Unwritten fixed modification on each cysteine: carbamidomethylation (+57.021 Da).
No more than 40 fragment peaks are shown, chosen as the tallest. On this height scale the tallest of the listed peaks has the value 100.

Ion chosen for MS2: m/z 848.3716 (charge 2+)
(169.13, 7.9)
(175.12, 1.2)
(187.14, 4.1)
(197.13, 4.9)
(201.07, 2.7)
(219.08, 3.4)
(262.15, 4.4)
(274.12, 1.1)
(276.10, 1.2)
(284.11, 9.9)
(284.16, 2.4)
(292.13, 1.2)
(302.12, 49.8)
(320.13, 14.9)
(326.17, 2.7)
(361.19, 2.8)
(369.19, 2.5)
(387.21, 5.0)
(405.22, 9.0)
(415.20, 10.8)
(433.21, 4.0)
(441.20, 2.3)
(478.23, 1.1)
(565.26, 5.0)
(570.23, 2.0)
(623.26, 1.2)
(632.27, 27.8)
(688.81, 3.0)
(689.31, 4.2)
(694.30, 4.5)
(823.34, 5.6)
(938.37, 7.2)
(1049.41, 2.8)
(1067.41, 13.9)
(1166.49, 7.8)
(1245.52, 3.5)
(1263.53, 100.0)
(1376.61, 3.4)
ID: MSTLPVEDEESSESR (0.99)
Modified residues: none
Elemental formula: C67H110N18O31S
Source protein: General transcription factor II-I (GTF2I, P78347)
Residues whose order the peaks leave open: M1-S2, S12-E13
Fragment annotation:
(169.13, 7.9) = internal-PV-CO
(175.12, 1.2) = y1
(187.14, 4.1) = ?
(197.13, 4.9) = internal-PV
(201.07, 2.7) = b2-H2O
(219.08, 3.4) = b2
(262.15, 4.4) = y2
(274.12, 1.1) = ?
(276.10, 1.2) = ?
(284.11, 9.9) = ?
(284.16, 2.4) = ?
(292.13, 1.2) = a3
(302.12, 49.8) = b3-H2O
(320.13, 14.9) = b3
(326.17, 2.7) = internal-PVE
(361.19, 2.8) = ?
(369.19, 2.5) = ?
(387.21, 5.0) = ?
(405.22, 9.0) = a4
(415.20, 10.8) = b4-H2O
(433.21, 4.0) = b4
(441.20, 2.3) = internal-PVED
(478.23, 1.1) = y4
(565.26, 5.0) = y5
(570.23, 2.0) = ?
(623.26, 1.2) = y11-H2O^2+
(632.27, 27.8) = y11^2+
(688.81, 3.0) = y12^2+
(689.31, 4.2) = y12^2+ isotope
(694.30, 4.5) = y6
(823.34, 5.6) = y7
(938.37, 7.2) = y8
(1049.41, 2.8) = y9-H2O
(1067.41, 13.9) = y9
(1166.49, 7.8) = y10
(1245.52, 3.5) = y11-H2O
(1263.53, 100.0) = y11
(1376.61, 3.4) = y12

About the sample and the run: This one is from Homo sapiens. Recorded for this sample: strain: K562; treatment: none (nuclear proteome); extract: nuclear extract, FASP digest; method: label-free, SAX fractionation; fraction: SAX pH 4. Frag. method: HCD.